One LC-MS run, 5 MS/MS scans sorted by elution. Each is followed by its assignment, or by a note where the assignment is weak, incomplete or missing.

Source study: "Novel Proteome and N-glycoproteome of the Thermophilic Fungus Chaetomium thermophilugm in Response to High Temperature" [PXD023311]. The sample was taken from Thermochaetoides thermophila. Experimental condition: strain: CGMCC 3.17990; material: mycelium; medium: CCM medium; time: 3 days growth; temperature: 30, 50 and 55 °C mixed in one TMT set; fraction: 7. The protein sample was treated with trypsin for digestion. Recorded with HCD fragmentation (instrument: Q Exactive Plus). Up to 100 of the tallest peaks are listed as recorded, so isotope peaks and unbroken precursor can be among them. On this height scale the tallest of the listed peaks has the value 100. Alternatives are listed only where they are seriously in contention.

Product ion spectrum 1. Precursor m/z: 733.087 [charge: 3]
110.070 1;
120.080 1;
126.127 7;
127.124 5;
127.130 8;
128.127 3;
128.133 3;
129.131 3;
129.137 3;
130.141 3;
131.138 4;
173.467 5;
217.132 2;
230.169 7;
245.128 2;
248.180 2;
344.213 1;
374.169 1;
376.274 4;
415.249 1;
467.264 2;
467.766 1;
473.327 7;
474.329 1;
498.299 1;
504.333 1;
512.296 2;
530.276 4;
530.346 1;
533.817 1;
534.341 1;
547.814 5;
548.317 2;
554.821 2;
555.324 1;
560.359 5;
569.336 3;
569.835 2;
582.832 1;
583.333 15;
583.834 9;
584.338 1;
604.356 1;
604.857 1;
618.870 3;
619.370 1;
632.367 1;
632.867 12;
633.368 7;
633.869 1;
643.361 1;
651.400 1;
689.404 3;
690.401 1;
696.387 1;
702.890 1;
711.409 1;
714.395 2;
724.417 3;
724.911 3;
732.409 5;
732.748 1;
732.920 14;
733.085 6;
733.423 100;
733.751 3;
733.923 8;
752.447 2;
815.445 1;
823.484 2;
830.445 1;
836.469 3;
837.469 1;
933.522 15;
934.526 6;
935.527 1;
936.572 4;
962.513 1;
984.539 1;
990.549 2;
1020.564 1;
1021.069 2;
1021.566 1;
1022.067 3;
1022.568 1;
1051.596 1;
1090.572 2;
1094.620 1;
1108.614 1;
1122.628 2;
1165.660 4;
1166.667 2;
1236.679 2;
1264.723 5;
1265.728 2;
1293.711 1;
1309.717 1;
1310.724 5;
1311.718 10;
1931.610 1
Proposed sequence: (+229.16)-SK(+229.16)YE(+57.02)AAVPFESPK(+229.16) - 0.70
Fragment annotation: 376.27: y1 | 473.33: y2 | 560.36: y3 | 689.40: y4 | 836.47: y5 | 933.52: y6 | 467.26: y6^2+ | 512.30: b4^2+ | 1094.62: b5 | 547.81: b5^2+ | 1165.66: b6 | 583.33: b6^2+ | 1264.72: b7 | 632.87: b7^2+ | 733.09: prec^3+ | 217.13: PF-CO internal | 245.13: PF internal | 374.17: PFE internal | 120.08: imm F | 230.17: whole tag | 126.13: reporter | 127.12: reporter | 127.13: reporter | 128.13: reporter | 128.13: reporter | 129.13: reporter | 129.14: reporter | 130.14: reporter | 131.14: reporter | 467.77: y6^2+ iso1 | 474.33: y2 iso1 | 548.32: b5^2+ iso1 | 583.83: b6^2+ iso1 | 584.34: b6^2+ iso2 | 633.37: b7^2+ iso1 | 633.87: b7^2+ iso2 | 690.40: y4 iso1 | 837.47: y5 iso1 | 934.53: y6 iso1 | 935.53: y6 iso2 | 1166.67: b6 iso1 | 1265.73: b7 iso1

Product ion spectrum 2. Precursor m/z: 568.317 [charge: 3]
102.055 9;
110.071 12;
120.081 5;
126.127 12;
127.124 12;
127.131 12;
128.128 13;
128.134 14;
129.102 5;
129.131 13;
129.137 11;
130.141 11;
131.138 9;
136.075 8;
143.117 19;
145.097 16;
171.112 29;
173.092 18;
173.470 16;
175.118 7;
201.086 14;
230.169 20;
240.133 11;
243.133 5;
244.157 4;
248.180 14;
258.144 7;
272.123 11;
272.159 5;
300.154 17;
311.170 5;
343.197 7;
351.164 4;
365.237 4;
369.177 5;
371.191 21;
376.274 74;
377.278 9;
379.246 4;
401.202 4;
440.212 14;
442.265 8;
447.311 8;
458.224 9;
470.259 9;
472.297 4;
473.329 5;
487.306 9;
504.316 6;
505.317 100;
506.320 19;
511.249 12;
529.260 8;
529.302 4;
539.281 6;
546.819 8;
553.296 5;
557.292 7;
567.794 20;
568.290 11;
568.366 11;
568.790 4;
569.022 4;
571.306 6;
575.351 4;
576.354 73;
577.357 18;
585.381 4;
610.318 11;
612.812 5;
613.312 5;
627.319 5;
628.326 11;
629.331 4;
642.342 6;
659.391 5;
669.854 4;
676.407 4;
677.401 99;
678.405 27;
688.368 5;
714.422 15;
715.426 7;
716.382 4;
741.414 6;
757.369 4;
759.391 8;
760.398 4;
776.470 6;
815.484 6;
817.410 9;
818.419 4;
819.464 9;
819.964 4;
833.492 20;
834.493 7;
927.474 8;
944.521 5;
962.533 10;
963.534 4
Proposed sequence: VAEAVSALEGVTAEK(+229.16) - 0.99
Modifications: a TMT 6/10/11-plex tag on K15
Bonds covered: 13 of 14
Fragment annotation: 376.27: y1 | 505.32: y2 | 576.35: y3 | 677.40: y4 | 776.47: y5 | 833.49: y6 | 962.53: y7 | 171.11: b2 | 300.15: b3 | 371.19: b4 | 470.26: b5 | 557.29: b6 | 628.33: b7 | 741.41: b8 | 927.47: b10 | 487.31: y2-H2O | 244.16: y2-H2O^2+ | 659.39: y4-H2O | 815.48: y6-H2O | 944.52: y7-H2O | 529.30: y8-H2O^2+ | 539.28: b6-H2O | 610.32: b7-H2O | 143.12: a2 | 272.16: a3 | 343.20: a4 | 442.27: a5 | 145.10: TA-CO internal | 173.09: TA internal | 201.09: AE internal | 240.13: AVS-H2O internal | 243.13: LE internal | 258.14: AVS internal | 272.12: AEA internal | 401.20: SALE internal | 102.06: imm E | 230.17: whole tag | 126.13: reporter | 127.12: reporter | 127.13: reporter | 128.13: reporter | 128.13: reporter | 129.13: reporter | 129.14: reporter | 130.14: reporter | 131.14: reporter | 377.28: y1 iso1 | 506.32: y2 iso1 | 577.36: y3 iso1 | 629.33: b7 iso1 | 678.41: y4 iso1 | 834.49: y6 iso1 | 963.53: y7 iso1

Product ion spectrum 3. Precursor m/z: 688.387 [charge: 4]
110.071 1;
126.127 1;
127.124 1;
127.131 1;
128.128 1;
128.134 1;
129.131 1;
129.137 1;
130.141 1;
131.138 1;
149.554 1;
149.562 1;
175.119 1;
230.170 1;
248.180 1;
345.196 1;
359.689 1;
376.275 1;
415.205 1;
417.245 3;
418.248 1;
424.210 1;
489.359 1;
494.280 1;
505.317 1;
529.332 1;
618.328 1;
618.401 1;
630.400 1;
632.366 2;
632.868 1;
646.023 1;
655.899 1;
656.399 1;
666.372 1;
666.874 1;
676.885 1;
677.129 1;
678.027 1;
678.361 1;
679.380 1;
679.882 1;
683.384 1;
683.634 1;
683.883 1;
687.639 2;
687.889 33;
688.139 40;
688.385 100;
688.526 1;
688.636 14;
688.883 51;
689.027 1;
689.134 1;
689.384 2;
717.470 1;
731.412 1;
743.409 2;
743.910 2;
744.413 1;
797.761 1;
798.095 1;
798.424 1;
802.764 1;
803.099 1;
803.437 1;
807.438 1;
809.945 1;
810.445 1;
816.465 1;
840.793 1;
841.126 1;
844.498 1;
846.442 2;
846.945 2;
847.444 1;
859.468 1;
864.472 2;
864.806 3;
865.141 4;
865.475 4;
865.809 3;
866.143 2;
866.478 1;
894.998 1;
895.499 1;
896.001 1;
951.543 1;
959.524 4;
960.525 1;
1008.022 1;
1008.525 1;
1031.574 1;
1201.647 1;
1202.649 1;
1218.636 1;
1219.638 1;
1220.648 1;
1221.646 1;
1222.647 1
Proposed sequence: (+229.16)-LVTSLASRPESDQFRDVIEK(+229.16) at M+2 - 0.99
Modifications: a TMT 6/10/11-plex tag on the N-terminus and a TMT 6/10/11-plex tag on K20
Bonds covered: 9 of 19
Fragment annotation: 376.28: y1 | 505.32: y2 | 618.40: y3 | 717.47: y4 | 632.37: y8^2+ | 846.44: y12^2+ | 802.76: y19^3+ | 630.40: b4 | 529.33: b8^2+ | 743.41: b12^2+ | 807.44: b13^2+ | 678.03: b16^3+ | 676.89: b11-H2O^2+ | 1008.02: b16-NH3^2+ | 683.38: prec-H2O^4+ | 683.63: prec-NH3^4+ | 687.89: prec^4+ | 230.17: whole tag | 126.13: reporter | 127.12: reporter | 127.13: reporter | 128.13: reporter | 128.13: reporter | 129.13: reporter | 129.14: reporter | 130.14: reporter | 131.14: reporter | 632.87: y8^2+ iso1 | 678.36: b16^3+ iso1 | 683.88: prec-NH3^4+ iso1 | 688.14: prec^4+ iso1 | 688.39: prec^4+ iso2 | 688.64: prec^4+ iso3 | 743.91: b12^2+ iso1 | 744.41: b12^2+ iso2 | 803.10: y19^3+ iso1 | 803.44: y19^3+ iso2 | 846.95: y12^2+ iso1 | 847.44: y12^2+ iso2 | 1008.53: b16-NH3^2+ iso1

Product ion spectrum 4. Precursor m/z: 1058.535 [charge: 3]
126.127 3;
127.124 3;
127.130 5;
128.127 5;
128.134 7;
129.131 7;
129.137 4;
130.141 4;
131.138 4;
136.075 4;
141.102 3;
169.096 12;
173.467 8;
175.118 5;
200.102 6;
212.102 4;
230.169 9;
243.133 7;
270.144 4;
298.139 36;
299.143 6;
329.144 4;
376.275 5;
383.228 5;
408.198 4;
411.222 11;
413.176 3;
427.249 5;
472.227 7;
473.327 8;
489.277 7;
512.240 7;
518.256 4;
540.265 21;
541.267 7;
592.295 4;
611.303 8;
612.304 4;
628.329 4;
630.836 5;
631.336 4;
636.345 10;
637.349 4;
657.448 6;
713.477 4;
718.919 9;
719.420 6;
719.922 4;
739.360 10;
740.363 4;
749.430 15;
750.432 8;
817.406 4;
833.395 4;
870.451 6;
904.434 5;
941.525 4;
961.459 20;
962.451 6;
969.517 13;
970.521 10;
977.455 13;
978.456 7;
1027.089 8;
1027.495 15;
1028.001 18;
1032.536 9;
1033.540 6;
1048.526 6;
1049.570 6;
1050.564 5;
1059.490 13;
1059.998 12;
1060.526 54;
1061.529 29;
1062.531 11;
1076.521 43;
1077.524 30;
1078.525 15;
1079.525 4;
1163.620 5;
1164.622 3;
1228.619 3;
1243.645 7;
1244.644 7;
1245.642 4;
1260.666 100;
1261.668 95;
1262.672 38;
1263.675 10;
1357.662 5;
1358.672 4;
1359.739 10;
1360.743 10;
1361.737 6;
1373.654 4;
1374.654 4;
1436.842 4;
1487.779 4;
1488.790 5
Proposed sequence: none found

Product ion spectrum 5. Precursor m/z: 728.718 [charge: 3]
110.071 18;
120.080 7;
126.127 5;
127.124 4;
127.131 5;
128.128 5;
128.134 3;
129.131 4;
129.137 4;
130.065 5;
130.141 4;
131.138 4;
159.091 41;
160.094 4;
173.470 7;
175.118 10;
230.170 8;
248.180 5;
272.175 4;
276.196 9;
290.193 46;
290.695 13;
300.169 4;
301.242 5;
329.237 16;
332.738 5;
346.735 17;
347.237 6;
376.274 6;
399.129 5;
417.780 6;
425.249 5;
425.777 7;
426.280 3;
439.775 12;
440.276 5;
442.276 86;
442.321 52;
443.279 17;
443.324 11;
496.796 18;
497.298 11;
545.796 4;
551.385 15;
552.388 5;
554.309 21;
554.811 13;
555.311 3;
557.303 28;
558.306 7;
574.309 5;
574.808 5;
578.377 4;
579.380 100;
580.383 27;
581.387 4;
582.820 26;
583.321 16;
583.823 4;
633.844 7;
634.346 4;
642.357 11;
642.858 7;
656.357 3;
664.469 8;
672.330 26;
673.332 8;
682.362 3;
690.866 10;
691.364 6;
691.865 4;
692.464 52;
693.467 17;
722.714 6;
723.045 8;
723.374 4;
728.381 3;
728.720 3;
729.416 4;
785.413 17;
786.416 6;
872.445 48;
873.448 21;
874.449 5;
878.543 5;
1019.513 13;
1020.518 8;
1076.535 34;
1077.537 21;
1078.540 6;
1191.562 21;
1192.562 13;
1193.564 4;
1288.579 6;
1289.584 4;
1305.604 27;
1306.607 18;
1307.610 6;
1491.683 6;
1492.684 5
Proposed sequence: (+229.16)-VLHLWNDGFSIDDGPLR at M+1 - 0.99
Modifications: a TMT 6/10/11-plex tag on the N-terminus
Bonds covered: 14 of 16
Fragment annotation: 175.12: y1 | 442.28: y4 | 557.30: y5 | 672.33: y6 | 785.41: y7 | 872.45: y8 | 1019.51: y9 | 1076.54: y10 | 1191.56: y11 | 1305.60: y12 | 1491.68: y13 | 329.24: b1 | 442.32: b2 | 579.38: b3 | 290.19: b3^2+ | 692.46: b4 | 346.74: b4^2+ | 878.54: b5 | 439.78: b5^2+ | 496.80: b6^2+ | 554.31: b7^2+ | 582.82: b8^2+ | 656.36: b9^2+ | 425.25: y4-NH3 | 1288.58: y12-NH3 | 545.80: b7-NH3^2+ | 574.31: b8-NH3^2+ | 690.87: b10-H2O^2+ | 301.24: a1 | 551.39: a3 | 664.47: a4 | 722.71: prec-NH3^3+ | 728.38: prec^3+ | 272.18: LW-CO internal | 300.17: LW internal | 110.07: imm H | 120.08: imm F | 159.09: imm W | 230.17: whole tag | 126.13: reporter | 127.12: reporter | 127.13: reporter | 128.13: reporter | 128.13: reporter | 129.13: reporter | 129.14: reporter | 130.14: reporter | 131.14: reporter | 160.09: imm W iso1 | 290.70: b3^2+ iso1 | 347.24: b4^2+ iso1 | 440.28: b5^2+ iso1 | 443.28: y4 iso1 | 443.32: b2 iso1 | 497.30: b6^2+ iso1 | 552.39: a3 iso1 | 554.81: b7^2+ iso1 | 555.31: b7^2+ iso2 | 558.31: y5 iso1 | 574.81: b8-NH3^2+ iso1 | 580.38: b3 iso1 | 581.39: b3 iso2 | 583.32: b8^2+ iso1 | 583.82: b8^2+ iso2 | 673.33: y6 iso1 | 691.36: b10-H2O^2+ iso1 | 691.87: b10-H2O^2+ iso2 | 693.47: b4 iso1 | 723.05: prec-NH3^3+ iso1 | 723.37: prec-NH3^3+ iso2 | 728.72: prec^3+ iso1 | 786.42: y7 iso1 | 873.45: y8 iso1 | 874.45: y8 iso2 | 1020.52: y9 iso1 | 1077.54: y10 iso1 | 1078.54: y10 iso2 | 1192.56: y11 iso1 | 1193.56: y11 iso2 | 1289.58: y12-NH3 iso1 | 1306.61: y12 iso1 | 1307.61: y12 iso2 | 1492.68: y13 iso1